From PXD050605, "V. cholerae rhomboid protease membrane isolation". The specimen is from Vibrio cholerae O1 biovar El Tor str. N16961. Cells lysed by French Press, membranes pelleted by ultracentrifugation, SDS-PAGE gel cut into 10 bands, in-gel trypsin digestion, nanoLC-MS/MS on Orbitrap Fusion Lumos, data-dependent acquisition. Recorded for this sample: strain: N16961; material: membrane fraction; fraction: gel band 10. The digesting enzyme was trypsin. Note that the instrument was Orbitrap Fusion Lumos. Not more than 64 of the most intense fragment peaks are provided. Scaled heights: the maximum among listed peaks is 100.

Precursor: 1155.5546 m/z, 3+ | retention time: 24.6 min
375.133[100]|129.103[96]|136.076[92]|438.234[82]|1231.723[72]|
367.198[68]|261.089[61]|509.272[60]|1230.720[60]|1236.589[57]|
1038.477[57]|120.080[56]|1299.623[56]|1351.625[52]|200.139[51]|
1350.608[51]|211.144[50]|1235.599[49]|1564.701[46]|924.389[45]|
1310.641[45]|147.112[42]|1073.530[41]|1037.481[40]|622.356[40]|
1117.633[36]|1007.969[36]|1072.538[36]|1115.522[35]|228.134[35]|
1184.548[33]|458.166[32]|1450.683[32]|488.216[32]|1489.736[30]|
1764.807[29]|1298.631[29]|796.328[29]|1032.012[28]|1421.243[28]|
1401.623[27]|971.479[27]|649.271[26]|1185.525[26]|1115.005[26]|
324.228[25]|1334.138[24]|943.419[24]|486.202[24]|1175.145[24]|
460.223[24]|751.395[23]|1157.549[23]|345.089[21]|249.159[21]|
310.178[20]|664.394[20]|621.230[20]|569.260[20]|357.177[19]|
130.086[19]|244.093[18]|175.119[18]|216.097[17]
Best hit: MENLYFAGLFTDGELAKDVDYTGYELAAGYK
Estimated probability: 0.90
Modifications: none | Theoretical neutral mass: 3463.6170 Da | Precursor error: +7.2 ppm | Matched intensity: 52% | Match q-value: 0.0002 | Source protein: Outer membrane protein U (ompU, P0C6Q6) | Residues: 242-272 | Species: Vibrio cholerae | Observed mass: 3463.642 Da
Peaks accounted for:
120.080 immonium F
129.103 y1-H2O
130.086 y1-NH3
136.076 immonium Y
147.112 y1
200.139 internal AK
216.097 internal EN-CO
228.134 internal NL
244.093 internal EN
261.089 b2
310.178 y2
357.177 internal ENL
367.198 y3
375.133 b3
438.234 y4
460.223 a4
488.216 b4
509.272 y5
622.356 y6
751.395 y7
971.479 y9
1032.012 y19^2+
1072.538 y10
1115.522 b20^2+
1235.599 y11
1298.631 y24^2+
1334.138 y25^2+
1350.608 y12
1564.701 y14